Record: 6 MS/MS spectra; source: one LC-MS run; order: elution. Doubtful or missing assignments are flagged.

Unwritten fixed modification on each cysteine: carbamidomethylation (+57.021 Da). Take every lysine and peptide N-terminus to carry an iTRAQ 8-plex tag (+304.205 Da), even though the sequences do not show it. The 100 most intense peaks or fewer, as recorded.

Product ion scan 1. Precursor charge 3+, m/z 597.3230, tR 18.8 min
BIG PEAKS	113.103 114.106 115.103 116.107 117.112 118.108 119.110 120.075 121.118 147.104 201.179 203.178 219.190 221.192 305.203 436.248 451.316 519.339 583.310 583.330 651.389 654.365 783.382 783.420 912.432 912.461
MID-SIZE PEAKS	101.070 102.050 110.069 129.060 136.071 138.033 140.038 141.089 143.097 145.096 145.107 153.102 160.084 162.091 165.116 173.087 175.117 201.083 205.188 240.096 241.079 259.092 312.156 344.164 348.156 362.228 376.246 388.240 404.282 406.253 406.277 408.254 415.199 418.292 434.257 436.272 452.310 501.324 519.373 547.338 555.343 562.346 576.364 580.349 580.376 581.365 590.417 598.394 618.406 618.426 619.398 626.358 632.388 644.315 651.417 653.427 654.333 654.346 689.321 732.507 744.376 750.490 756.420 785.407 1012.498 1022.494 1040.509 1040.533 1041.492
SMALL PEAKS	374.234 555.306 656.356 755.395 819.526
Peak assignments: 451.316 = y1, 436.248 = b1, 118.108 = reporter ion, 654.365 = b3, 117.112 = reporter ion, 121.118 = reporter ion, 113.103 = reporter ion, 115.103 = reporter ion, 119.110 = reporter ion, 783.382 = b4, 116.107 = reporter ion, 651.389 = y3, 583.330 = b2, 114.106 = reporter ion, 912.432 = b5, 1040.509 = b6, 562.346 = y2-H2O, 580.349 = y2, 1022.494 = b6-H2O, 101.070 = immonium Q, 348.156 = internal FAE, 408.254 = a1, 1012.498 = a6, 626.358 = a3
Peptide: MFAEEQVAEK
Conf.: 75%
Not ruled out: none found

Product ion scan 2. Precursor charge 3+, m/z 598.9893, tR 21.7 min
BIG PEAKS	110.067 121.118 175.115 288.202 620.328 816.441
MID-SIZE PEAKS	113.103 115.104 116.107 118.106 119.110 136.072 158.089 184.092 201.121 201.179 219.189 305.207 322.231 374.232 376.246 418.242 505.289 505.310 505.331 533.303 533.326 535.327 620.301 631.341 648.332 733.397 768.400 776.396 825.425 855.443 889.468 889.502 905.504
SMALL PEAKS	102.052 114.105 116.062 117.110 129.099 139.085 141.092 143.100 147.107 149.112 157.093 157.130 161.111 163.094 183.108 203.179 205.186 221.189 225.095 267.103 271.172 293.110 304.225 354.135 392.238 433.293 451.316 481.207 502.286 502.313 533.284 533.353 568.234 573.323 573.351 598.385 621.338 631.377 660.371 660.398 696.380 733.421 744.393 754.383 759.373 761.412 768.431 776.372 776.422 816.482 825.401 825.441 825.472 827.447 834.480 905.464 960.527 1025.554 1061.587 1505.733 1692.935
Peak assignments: 620.328 = b3, 121.118 = reporter ion, 816.441 = b5-H2O, 648.332 = y6, 115.104 = reporter ion, 116.107 = reporter ion, 776.396 = y7, 119.110 = reporter ion, 376.246 = b1, 118.106 = reporter ion, 905.504 = b6, 113.103 = reporter ion, 418.242 = y4, 505.289 = b2, 733.397 = b4, 889.468 = y8, 114.105 = reporter ion, 117.110 = reporter ion, 759.373 = y7-NH3, 960.527 = y9
Peptide: AEDITAIQTESGVR with an M+1 precursor
Conf.: 90%
Not ruled out: none found

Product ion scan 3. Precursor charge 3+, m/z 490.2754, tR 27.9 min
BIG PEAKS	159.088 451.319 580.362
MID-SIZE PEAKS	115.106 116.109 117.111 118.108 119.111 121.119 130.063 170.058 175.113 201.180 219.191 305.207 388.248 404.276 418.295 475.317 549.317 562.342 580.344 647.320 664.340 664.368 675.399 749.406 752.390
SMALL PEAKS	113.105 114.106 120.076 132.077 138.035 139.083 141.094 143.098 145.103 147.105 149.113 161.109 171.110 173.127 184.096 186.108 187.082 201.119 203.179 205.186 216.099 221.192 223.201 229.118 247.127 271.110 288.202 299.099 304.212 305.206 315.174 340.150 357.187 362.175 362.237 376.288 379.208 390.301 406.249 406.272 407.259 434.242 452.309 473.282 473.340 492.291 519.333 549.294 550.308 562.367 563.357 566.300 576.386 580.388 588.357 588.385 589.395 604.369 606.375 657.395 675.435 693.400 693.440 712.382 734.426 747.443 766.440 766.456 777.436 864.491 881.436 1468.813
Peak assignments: -
Peptide: not identified

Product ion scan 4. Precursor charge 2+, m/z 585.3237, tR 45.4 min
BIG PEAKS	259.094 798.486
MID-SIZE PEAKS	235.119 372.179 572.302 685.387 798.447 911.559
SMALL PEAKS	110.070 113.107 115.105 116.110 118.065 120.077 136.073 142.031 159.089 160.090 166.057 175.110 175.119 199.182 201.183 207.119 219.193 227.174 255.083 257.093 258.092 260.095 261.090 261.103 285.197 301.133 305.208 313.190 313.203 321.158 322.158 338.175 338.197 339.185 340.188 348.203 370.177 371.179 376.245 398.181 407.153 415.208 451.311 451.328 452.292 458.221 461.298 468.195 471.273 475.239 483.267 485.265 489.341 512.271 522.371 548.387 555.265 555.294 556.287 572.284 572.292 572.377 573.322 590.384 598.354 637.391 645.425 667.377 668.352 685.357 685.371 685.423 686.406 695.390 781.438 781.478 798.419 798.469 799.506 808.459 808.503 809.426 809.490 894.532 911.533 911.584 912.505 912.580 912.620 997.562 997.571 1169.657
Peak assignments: -
Peptide: unknown

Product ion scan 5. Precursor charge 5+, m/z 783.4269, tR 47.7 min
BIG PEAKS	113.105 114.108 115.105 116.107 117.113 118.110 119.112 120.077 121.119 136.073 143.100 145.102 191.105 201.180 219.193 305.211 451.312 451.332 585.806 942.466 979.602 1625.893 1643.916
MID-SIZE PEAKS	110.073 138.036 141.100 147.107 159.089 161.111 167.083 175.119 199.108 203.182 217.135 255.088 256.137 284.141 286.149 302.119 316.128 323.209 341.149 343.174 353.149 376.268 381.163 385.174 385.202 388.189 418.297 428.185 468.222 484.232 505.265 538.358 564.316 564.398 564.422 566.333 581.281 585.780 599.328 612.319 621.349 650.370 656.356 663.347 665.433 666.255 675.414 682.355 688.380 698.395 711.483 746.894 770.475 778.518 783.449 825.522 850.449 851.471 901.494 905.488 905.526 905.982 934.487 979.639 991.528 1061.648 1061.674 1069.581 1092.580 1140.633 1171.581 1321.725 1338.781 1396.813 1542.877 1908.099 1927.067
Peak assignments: 451.312 = y1, 118.110 = reporter ion, 113.105 = reporter ion, 1643.916 = b10, 115.105 = reporter ion, 119.112 = reporter ion, 117.113 = reporter ion, 114.108 = reporter ion, 979.602 = b4, 121.119 = reporter ion, 116.107 = reporter ion, 1625.893 = b10-H2O, 564.398 = y2, 1542.877 = b9, 1338.781 = b7, 711.483 = y3, 1069.581 = y6, 825.522 = y4, 1140.633 = y7, 698.395 = b8^2, 1927.067 = b13, 905.488 = b12-H2O^2, 1321.725 = b7-NH3, 905.982 = b12-H2O^2 13C
Peptide: AGKNPFDGFTPSVPTGETLTFADENFIK
Conf.: 90%
Not ruled out: none found

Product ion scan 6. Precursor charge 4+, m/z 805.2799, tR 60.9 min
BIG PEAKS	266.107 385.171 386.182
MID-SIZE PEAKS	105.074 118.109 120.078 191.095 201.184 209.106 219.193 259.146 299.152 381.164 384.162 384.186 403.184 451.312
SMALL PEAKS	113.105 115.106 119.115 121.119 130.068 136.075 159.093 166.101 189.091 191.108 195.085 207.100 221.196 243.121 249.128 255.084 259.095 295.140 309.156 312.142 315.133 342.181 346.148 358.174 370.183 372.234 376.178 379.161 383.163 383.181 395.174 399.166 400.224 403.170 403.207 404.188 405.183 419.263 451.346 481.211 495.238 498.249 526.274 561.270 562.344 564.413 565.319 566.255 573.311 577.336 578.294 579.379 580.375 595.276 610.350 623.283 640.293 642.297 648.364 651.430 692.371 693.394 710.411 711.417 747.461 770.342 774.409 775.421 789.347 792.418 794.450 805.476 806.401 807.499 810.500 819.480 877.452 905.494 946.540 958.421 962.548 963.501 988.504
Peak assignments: -
Peptide: not identified

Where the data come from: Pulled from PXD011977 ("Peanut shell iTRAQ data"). The sample was sourced from Arachis hypogaea. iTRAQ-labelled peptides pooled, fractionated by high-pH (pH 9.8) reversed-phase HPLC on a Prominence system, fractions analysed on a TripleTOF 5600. Recorded for this sample: run type: fraction series; material: shell; extract: high-pH reversed-phase peptide fraction; itraq channels: mixed treatment conditions. Digestion was done with trypsin. These spectra were measured on TripleTOF 5600.